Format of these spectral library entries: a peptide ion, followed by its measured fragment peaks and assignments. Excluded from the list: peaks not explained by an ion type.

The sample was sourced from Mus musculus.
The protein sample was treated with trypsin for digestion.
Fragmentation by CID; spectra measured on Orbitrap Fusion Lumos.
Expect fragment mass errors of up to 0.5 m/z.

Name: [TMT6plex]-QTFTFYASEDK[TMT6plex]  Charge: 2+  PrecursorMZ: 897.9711
330.2/12 = a1
358.3/19 = b1 or y1-H2O
376.2/77 = y1
441.1/9 = b2-H2O
459.2/21 = b2
491.4/13 = y2
606.3/21 = b3
620.3/9 = y3
707.4/66 = y4 or b4
778.2/43 = y5
836.4/26 = b5-H2O
854.3/31 = b5
889.1/100 = prec-H2O++
941.4/60 = y6
1017.5/43 = b6
1088.6/58 = y7 or b7
1189.6/48 = y8
1286.7/9 = b9-H2O
1304.7/20 = b9
1336.7/37 = y9
1419.6/99 = b10
1437.9/69 = y10
Probability: 99%